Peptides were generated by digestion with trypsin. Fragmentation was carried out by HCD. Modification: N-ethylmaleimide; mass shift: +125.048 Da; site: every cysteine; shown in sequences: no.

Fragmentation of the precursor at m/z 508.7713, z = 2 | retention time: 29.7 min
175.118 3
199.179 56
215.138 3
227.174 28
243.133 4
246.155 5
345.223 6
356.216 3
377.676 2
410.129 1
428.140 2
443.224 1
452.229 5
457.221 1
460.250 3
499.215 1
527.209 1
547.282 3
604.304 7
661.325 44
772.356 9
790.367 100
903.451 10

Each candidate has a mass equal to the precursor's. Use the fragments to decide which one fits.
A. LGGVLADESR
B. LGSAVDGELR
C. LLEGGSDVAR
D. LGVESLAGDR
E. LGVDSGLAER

Choice C, LLEGGSDVAR.

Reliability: 99%
Fragment matches: 175.118 [y(1)]; 199.179 [a(2)]; 215.138 [internal LE-CO]; 227.174 [b(2)]; 243.133 [internal LE]; 246.155 [y(2)]; 345.223 [y(3)]; 356.216 [b(3)]; 443.224 [y(4)-NH3]; 452.229 [y(9)++]; 460.250 [y(4)]; 547.282 [y(5)]; 604.304 [y(6)]; 661.325 [y(7)]; 772.356 [y(8)-H2O]; 790.367 [y(8)]; 903.451 [y(9)]